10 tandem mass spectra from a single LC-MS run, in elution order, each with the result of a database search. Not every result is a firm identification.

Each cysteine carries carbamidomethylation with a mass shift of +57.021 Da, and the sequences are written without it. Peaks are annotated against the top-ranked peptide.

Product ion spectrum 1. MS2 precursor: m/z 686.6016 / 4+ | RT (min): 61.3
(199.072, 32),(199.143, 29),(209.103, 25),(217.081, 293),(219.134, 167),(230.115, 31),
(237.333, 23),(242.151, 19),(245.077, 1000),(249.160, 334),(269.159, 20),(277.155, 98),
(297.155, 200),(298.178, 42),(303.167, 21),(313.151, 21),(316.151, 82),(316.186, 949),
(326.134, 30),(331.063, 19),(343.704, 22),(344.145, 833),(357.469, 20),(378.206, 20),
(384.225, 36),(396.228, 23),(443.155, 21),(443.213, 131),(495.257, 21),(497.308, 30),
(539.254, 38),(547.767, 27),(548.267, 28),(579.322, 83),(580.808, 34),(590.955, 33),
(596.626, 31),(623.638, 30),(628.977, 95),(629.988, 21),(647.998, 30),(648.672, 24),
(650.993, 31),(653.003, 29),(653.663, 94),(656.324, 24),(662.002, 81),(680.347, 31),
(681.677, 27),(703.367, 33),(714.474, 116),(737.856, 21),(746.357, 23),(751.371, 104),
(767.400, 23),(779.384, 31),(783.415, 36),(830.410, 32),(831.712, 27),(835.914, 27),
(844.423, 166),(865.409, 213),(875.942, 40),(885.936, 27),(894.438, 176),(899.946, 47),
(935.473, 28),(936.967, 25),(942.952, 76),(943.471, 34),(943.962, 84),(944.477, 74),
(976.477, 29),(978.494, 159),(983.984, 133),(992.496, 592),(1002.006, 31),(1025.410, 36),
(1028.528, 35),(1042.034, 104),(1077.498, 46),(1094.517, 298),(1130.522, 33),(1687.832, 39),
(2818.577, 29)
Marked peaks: b2 at 245.077; y3 at 316.186; b3 at 344.145; a2 at 217.081; internal PAQ at 297.155; y2 at 219.134; b4 at 443.213; a3 at 316.151; y18-H2O 2+ at 944.477; y3-H2O at 298.178; y19 2+ at 1002.006; b3-H2O at 326.134; internal VV at 199.143; b17-H2O 2+ at 885.936; internal PSQ at 313.151; internal PAQPT at 495.257
First choice: DEVVPAQPTSEHKGGKQEPSQPVPSL picked at isotope +2 (uncertain)

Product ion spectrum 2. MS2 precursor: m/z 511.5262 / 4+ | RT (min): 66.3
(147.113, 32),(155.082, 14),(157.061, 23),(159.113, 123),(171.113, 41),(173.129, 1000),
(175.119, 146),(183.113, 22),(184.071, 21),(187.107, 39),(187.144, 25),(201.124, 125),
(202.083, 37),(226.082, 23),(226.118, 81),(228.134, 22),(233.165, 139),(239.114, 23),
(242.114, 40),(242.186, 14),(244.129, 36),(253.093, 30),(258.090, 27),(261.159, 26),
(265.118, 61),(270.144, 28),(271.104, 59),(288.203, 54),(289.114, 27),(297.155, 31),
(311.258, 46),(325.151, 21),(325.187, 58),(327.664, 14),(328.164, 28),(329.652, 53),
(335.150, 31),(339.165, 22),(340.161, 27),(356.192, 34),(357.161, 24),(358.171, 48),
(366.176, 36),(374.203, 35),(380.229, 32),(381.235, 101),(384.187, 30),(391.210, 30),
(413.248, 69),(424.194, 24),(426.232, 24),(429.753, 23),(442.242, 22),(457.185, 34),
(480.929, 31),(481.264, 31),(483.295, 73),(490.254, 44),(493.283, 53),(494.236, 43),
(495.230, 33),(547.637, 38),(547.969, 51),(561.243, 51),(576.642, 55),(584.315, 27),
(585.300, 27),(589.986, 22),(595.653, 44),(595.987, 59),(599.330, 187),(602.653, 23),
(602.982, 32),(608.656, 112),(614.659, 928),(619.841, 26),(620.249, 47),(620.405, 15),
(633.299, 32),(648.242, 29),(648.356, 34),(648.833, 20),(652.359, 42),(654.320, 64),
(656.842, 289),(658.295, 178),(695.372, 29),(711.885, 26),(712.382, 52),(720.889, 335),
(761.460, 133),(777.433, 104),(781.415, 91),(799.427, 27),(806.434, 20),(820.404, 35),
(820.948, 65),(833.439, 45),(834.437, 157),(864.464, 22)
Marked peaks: a2 at 173.129; y17 3+ at 614.659; y12 2+ at 720.889; y11 2+ at 656.842; y10 2+ at 599.330; y1 at 175.119; b2 at 201.124; internal SV-CO at 159.113; y13 2+ at 777.433; y6 2+ at 413.248; y14 2+ at 820.948; y16 3+ iso1 at 595.987; y15 3+ at 576.642; y12-NH3 2+ at 712.382; y14 3+ iso1 at 547.969; y16 3+ at 595.653; y18 3+ at 652.359; internal LG at 171.113; internal SV at 187.107; y14 3+ at 547.637; internal GGS at 202.083; internal KD at 244.129; b4-H2O at 297.155; y12 3+ iso1 at 481.264; y12 3+ at 480.929; b5-H2O at 384.187; y5-NH3 at 695.372; internal GGSS at 289.114; y12-H2O 2+ at 711.885; b2-H2O at 183.113; internal LGG at 228.134; y15 2+ at 864.464; internal GGS-H2O at 184.071; internal LK at 242.186
First choice: SLGGSSLKDGSVELMLHRR picked at isotope +1 (secure)
Calculated monoisotopic mass: 2041.0739 Da | Explained intensity: 59% | Bond coverage: 11 of 18 | Protein's organism: Nematostella vectensis

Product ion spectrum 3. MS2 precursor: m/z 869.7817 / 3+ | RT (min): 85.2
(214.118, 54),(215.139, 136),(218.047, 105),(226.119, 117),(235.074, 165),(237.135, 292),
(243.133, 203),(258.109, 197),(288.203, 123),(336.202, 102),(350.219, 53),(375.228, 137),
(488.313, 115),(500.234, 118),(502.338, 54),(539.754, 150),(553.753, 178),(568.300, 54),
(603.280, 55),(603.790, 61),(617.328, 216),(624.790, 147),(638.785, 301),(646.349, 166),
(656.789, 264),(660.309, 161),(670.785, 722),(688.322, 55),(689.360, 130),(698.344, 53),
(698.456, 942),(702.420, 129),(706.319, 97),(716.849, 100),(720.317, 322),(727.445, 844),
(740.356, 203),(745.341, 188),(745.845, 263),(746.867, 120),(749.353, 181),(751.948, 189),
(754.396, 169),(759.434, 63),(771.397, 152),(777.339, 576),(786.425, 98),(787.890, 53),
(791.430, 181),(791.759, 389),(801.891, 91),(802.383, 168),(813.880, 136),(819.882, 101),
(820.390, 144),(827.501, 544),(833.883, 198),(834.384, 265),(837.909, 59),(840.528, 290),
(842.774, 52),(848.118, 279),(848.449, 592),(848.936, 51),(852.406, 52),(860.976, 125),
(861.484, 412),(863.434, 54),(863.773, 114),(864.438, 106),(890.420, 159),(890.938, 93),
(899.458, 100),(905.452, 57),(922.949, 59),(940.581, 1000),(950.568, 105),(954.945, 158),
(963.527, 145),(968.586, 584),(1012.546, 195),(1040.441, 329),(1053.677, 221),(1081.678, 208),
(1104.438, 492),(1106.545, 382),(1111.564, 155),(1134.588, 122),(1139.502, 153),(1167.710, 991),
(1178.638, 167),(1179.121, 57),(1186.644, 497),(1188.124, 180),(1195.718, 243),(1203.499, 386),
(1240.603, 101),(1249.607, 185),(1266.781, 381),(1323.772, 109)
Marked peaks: y8 at 940.581; y10 at 1167.710; y6 at 698.456; b12 2+ at 670.785; precursor-CH4SO 3+ iso1 at 848.449; b14 2+ at 777.339; y7 at 827.501; y21 2+ at 1186.644; b10 at 1104.438; y21 3+ iso1 at 791.759; b11 at 1203.499; y11 at 1266.781; b10-CH4SO at 1040.441; b13 2+ at 720.317; precursor-CH4SO 3+ at 848.118; b15 2+ iso1 at 834.384; y9 at 1053.677; b15 2+ at 833.883; y13 2+ at 751.948; y21 3+ at 791.430; b2 at 235.074; b16 2+ at 890.420; b17 2+ at 954.945; b11-CH4SO at 1139.502; y12 2+ at 702.420; precursor-NH3 3+ at 863.773; internal VHV at 336.202; y4 at 502.338
First choice: SM[Oxidation]PGNTNRDDVHVNILEPVIITR picked at isotope +1 (probable)
Calculated monoisotopic mass: 2605.3282 Da | Explained intensity: 48% | Bond coverage: 10 of 22 | Protein's organism: Nematostella vectensis

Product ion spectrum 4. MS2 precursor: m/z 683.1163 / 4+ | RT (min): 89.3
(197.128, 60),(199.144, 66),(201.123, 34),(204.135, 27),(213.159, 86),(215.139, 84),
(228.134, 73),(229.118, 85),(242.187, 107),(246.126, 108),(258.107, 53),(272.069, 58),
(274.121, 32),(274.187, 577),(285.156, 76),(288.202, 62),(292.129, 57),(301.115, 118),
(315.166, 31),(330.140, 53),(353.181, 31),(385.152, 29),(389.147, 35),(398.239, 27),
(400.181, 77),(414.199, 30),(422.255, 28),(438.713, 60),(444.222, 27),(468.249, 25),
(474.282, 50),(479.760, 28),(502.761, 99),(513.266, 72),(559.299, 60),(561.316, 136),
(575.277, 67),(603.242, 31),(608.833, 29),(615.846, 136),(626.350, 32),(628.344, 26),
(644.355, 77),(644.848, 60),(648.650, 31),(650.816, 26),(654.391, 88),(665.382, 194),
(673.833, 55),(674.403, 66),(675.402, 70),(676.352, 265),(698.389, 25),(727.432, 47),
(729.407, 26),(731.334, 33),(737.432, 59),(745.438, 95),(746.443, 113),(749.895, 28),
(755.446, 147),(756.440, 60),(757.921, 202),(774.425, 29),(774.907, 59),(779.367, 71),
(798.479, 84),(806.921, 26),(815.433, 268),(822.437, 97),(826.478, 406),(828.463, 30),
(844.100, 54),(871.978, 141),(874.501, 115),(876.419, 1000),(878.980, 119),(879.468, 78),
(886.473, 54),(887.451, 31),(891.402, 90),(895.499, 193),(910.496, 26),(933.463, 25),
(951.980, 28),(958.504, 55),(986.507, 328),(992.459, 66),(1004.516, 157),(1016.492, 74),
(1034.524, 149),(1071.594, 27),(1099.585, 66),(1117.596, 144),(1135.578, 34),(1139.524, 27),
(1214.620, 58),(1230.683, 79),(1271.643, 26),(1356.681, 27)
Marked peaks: y8 at 876.419; y2 at 274.187; b8 at 826.478; b9 at 986.507; y15 2+ at 815.433; y14 2+ at 757.921; y12 2+ at 665.382; y9 at 1004.516; b7 at 755.446; y10 at 1117.596; y16 2+ at 871.978; y11 2+ at 615.846; internal DGQ at 301.115; internal CI-CO at 246.126; internal LK at 242.187; y9 2+ at 502.761; b6 at 654.391; internal VL at 213.159; internal ID at 229.118; a8 at 798.479; y11 at 1230.683; internal DGQV at 400.181; internal GQV at 285.156; internal QV at 228.134; y7 at 779.367; y5 at 575.277; b2 at 199.144; b10 at 1099.585; y8 2+ at 438.713; y10 2+ at 559.299; b7-H2O at 737.432; b11 at 1214.620; y23 3+ at 844.100; internal CID at 389.147; internal ID-CO at 201.123; internal CI at 274.121; internal PGFGED at 603.242; internal IDGQ at 414.199; y17 2+ at 951.980; b14 2+ at 749.895; internal GQVL at 398.239; a10 at 1071.594; internal RGET at 444.222; y13 2+ at 729.407; y15-NH3 2+ at 806.921; b12 at 1271.643
First choice: VVLRGETACIDGQVLLKPGFGEDVR picked at isotope +1 (secure)
Calculated monoisotopic mass: 2727.4378 Da | Explained intensity: 63% | Bond coverage: 16 of 24 | Protein's organism: Nematostella vectensis

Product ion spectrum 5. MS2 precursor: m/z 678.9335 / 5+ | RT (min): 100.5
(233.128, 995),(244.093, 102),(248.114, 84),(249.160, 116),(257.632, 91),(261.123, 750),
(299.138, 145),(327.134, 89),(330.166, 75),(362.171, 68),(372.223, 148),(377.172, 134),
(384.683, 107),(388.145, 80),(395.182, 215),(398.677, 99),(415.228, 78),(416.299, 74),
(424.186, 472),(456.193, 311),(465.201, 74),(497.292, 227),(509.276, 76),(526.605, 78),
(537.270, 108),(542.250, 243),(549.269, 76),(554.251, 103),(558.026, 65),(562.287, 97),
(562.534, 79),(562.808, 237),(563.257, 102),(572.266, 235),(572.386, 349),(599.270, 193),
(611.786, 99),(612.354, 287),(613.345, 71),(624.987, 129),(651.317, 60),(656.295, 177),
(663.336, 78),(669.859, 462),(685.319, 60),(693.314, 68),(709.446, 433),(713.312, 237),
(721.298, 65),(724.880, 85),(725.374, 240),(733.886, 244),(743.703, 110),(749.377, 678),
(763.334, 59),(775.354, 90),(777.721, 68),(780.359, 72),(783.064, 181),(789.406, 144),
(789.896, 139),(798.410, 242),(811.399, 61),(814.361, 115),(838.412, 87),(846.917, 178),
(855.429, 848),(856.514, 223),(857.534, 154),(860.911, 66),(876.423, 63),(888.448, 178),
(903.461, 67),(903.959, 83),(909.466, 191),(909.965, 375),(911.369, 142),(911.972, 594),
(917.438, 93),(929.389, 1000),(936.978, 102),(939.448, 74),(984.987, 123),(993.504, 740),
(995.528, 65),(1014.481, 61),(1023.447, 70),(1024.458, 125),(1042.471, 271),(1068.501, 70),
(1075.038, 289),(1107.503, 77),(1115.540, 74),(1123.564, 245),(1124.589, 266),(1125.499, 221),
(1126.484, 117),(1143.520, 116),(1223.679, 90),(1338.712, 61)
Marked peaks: b9 at 929.389; internal PY-CO at 233.128; y14 2+ at 855.429; internal PY at 261.123; y16 2+ at 993.504; y18 3+ at 749.377; y15 2+ at 911.972; internal PYY at 424.186; y11 2+ at 669.859; y6 at 709.446; y5 at 572.386; b9-H2O 2+ at 456.193; y17 2+ at 1075.038; y10 2+ at 612.354; b10 at 1042.471; y18 2+ at 1123.564; y12 2+ at 733.886; b4 at 542.250; y13 2+ at 798.410; y12-NH3 2+ at 725.374; y9 2+ at 562.808; b7 at 713.312; b11 2+ at 572.266; y8 2+ at 497.292; y7 at 856.514; b11-H2O at 1125.499; b3 at 395.182; b5 at 599.270; y19 3+ at 783.064; y14-NH3 2+ at 846.917; b6 at 656.295; internal YY-CO at 299.138; y13-H2O 2+ at 789.406; b9-H2O at 911.369; y13-NH3 2+ at 789.896; b3-H2O at 377.172; b10-H2O at 1024.458; y16-NH3 2+ at 984.987; b11 at 1143.520; b8 at 814.361; internal PYYL at 537.270; b11-H2O 2+ at 563.257; internal NE at 244.093; b8-H2O 2+ at 398.677; b12-H2O 2+ at 611.786; y10 at 1223.679; internal YY at 327.134; y12-H2O 2+ at 724.880; y15-NH3 2+ iso1 at 903.959; internal TDL at 330.166; y3 at 416.299; b9 2+ at 465.201; internal PYYLNE at 780.359; internal TPY at 362.171; b13-H2O 2+ at 693.314; y15-NH3 2+ at 903.461; y11 at 1338.712; a10 at 1014.481; internal PYYLN at 651.317; a7 at 685.319
First choice: HAWFGGGTDLTPYYLNEQDVMHFHGVLKR picked at isotope +2 (secure)
Calculated monoisotopic mass: 3387.6248 Da | Explained intensity: 78% | Bond coverage: 23 of 28 | Protein's organism: Nematostella vectensis

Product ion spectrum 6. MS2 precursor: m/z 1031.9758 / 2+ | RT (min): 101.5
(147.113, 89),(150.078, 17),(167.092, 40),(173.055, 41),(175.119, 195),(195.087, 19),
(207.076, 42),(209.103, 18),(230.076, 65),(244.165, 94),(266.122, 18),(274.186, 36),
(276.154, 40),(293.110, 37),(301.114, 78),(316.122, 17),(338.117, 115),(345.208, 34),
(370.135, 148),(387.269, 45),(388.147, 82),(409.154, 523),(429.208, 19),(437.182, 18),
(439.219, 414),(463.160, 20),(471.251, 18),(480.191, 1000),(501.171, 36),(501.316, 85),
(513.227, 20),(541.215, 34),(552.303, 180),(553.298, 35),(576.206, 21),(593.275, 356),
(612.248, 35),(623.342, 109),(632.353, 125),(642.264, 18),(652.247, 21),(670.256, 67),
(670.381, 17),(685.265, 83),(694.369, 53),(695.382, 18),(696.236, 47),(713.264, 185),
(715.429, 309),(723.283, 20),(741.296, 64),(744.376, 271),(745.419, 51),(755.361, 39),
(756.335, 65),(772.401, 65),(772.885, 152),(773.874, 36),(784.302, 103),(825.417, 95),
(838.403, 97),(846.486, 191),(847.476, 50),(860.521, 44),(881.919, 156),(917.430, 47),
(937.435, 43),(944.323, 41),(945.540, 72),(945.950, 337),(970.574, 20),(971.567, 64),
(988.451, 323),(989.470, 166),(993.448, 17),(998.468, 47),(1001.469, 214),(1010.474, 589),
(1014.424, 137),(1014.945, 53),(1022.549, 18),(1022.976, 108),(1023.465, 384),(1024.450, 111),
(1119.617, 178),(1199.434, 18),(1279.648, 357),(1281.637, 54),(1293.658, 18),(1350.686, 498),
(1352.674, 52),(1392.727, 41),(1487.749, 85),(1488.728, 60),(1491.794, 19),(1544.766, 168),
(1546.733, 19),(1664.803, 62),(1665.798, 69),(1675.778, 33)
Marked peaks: y12 at 1350.686; precursor-NH3 2+ at 1023.465; y11 at 1279.648; y18 2+ at 945.950; y13 2+ at 744.376; y1 at 175.119; y7 at 846.486; b7 at 713.264; y10 at 1119.617; y14 at 1544.766; y16 2+ at 881.919; y14 2+ at 772.885; b4-H2O at 370.135; y5 at 632.353; precursor-H2O 2+ at 1022.976; b8 at 784.302; y15 2+ at 838.403; y4 at 501.316; y13 at 1487.749; b4 at 388.147; b3 at 301.114; y8 at 945.540; b2 at 230.076; y17 2+ at 917.430; y3 at 387.269; y18-NH3 2+ at 937.435; b1 at 173.055; b9 at 944.323; internal GH-CO at 167.092; y2 at 274.186; b5-H2O at 501.171; b6 at 576.206; internal GH at 195.087; internal HA at 209.103; internal GHA at 266.122
First choice: [Carbamyl]-EGASMGHACSSVTLMNLVR (probable)
Calculated monoisotopic mass: 2061.9394 Da | Explained intensity: 41% | Bond coverage: 16 of 18 | Protein's organism: Nematostella vectensis

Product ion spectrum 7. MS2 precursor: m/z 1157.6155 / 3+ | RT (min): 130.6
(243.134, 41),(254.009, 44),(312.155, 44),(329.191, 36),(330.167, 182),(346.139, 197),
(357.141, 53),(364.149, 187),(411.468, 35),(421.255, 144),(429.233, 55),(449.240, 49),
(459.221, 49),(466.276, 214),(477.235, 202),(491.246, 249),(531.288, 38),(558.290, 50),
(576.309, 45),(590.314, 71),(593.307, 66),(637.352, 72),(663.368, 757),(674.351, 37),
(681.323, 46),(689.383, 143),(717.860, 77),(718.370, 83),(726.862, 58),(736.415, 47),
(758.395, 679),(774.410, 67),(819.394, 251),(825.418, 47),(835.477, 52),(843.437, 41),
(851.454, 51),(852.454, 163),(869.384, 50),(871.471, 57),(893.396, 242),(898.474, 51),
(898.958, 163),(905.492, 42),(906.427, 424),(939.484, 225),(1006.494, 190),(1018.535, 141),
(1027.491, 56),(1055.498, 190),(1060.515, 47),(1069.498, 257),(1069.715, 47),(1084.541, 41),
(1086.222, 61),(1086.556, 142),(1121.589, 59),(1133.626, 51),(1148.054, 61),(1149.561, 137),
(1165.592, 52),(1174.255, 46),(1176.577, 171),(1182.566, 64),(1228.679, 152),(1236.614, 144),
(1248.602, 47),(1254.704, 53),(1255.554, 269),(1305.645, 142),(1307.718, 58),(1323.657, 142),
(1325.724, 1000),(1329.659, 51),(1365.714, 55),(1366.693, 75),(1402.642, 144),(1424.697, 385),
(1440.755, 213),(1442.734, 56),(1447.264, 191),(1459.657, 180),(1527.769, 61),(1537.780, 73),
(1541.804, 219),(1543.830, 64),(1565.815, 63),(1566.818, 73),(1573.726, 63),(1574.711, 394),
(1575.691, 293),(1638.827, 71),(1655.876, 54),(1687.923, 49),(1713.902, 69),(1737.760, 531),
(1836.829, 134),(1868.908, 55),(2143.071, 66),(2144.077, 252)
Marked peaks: y13 at 1325.724; y13 2+ at 663.368; b19 iso1 at 2144.077; y5 at 491.246; b8 at 939.484; y15 at 1541.804; y14 at 1440.755; internal EIS at 330.167; b16-NH3 2+ at 898.958; b7 at 852.454; y12 at 1228.679; y7 at 689.383; b9-H2O at 1018.535; b13-H2O 2+ at 717.860; b14 iso1 at 1566.818; internal PPTEIV at 637.352; y6 at 590.314; b14-H2O 2+ at 774.410; b19 at 2143.071; b5-NH3 at 593.307; b14 at 1565.815; y13-H2O at 1307.718; b13 2+ at 726.862; b12 at 1365.714; b10 at 1165.592; b16-H2O 2+ at 898.474; internal SLFT at 449.240; internal EIS-H2O at 312.155; b12-H2O 2+ at 674.351
First choice: VQRPEEISPESLSLFTLTDPPTEIVVVGTGEK picked at isotope +3 (probable)
Calculated monoisotopic mass: 3466.8083 Da | Explained intensity: 35% | Bond coverage: 13 of 31 | Protein's organism: Nematostella vectensis

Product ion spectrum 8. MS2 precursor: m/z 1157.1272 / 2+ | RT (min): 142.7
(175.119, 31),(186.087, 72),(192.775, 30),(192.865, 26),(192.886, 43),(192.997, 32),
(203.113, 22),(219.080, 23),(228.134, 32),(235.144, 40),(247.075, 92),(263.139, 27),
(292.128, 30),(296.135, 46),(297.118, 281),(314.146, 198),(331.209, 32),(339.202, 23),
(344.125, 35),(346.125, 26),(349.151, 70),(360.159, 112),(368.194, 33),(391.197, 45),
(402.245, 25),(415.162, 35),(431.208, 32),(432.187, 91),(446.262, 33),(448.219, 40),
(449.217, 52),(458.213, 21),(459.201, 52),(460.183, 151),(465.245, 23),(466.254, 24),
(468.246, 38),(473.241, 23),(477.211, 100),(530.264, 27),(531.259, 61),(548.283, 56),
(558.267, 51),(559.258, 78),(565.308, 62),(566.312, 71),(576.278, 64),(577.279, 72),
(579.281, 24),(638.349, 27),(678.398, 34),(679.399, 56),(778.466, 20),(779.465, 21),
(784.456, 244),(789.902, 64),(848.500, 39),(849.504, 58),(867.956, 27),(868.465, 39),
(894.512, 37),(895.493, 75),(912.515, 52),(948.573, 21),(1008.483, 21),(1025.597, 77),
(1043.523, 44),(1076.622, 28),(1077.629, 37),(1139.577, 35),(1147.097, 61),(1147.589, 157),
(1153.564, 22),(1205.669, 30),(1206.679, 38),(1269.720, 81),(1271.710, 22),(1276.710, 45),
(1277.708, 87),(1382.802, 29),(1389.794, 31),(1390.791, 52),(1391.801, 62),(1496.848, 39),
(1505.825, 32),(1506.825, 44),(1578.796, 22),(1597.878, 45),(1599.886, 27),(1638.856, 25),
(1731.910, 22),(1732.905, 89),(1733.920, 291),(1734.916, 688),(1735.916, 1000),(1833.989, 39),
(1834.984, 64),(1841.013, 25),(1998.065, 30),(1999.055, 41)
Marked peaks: y7 at 784.456; b3 at 360.159; b2 at 247.075; y11 at 1269.720; y9 at 1025.597; y8-NH3 at 895.493; y8 at 912.515; y14 at 1597.878; b9 at 1043.523; y13 at 1496.848; y8-H2O at 894.512; b10-NH3 at 1139.577; y4 at 446.262; y12 at 1382.802; a2 at 219.080; b4 at 473.241
First choice: DMLLNQTNLLMLQPLQEVAK picked at isotope +1 (probable)
Calculated monoisotopic mass: 2311.2280 Da | Explained intensity: 15% | Bond coverage: 11 of 19 | Protein's organism: Nematostella vectensis

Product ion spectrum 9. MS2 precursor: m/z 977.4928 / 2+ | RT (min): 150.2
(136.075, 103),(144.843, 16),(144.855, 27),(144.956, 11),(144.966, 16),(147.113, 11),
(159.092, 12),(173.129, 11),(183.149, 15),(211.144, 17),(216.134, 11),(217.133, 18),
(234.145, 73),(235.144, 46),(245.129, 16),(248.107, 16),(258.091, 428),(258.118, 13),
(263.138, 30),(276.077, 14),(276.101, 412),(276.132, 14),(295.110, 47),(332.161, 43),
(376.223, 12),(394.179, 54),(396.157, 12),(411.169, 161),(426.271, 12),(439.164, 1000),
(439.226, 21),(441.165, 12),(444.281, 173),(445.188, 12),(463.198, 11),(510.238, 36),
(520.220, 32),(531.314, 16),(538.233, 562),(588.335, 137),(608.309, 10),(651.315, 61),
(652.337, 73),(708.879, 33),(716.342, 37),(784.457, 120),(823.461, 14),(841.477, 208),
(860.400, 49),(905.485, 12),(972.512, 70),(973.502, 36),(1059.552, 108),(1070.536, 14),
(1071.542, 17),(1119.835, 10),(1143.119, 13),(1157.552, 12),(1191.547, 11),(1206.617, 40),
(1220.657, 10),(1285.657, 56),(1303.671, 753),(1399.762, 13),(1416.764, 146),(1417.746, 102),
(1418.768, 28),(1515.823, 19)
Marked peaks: b3 at 439.164; y13 at 1303.671; b4 at 538.233; b2-H2O at 258.091; b2 at 276.101; y9 at 841.477; y4 at 444.281; a3 at 411.169; y14 at 1416.764; y6 at 588.335; y8 at 784.457; y11 at 1059.552; imm Y at 136.075; y2 at 234.145; y13 2+ at 652.337; y10 at 972.512; b5 at 651.315; y13-H2O at 1285.657; internal MYV at 394.179; internal MY at 295.110; internal YV-CO at 235.144; internal PFS at 332.161; y12 at 1206.617; a4 at 510.238; y14 2+ at 708.879; b4-H2O at 520.220; internal YV at 263.138; y15 at 1515.823; internal PF-CO at 217.133; internal LP at 211.144; a2 at 248.107; internal PF at 245.129; y5 at 531.314; internal LP-CO at 183.149; y9-H2O at 823.461; y4-H2O at 426.271; internal YVL at 376.223; internal PFSM at 463.198; y1 at 147.113; y2-H2O at 216.134
First choice: [Carbamyl]-TMYVLPFSMGPVGSPISK (probable)
Calculated monoisotopic mass: 1952.9740 Da | Explained intensity: 90% | Bond coverage: 14 of 17 | Protein's organism: Nematostella vectensis

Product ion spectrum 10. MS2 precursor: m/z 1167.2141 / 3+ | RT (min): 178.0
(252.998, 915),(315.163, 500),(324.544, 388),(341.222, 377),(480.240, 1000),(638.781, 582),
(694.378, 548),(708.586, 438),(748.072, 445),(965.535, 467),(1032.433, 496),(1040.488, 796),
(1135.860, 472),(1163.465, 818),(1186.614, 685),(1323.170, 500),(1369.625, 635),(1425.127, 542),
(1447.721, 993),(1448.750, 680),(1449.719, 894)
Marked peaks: y4 at 480.240; y12 at 1447.721; b10 at 1163.465; y10 at 1186.614; y6 at 694.378; y3-H2O at 315.163; b9 at 1032.433
First choice: SPNDQFLDDMIEEASGSTINFTMFLTLFGEK picked at isotope +2 (uncertain)

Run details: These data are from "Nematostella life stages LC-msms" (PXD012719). In terms of species, the sample is from Nematostella vectensis. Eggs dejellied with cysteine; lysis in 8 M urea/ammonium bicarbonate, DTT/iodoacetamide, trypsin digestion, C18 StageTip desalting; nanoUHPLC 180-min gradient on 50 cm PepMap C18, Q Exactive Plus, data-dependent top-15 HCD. Protein cleavage by trypsin. Fragmentation by HCD.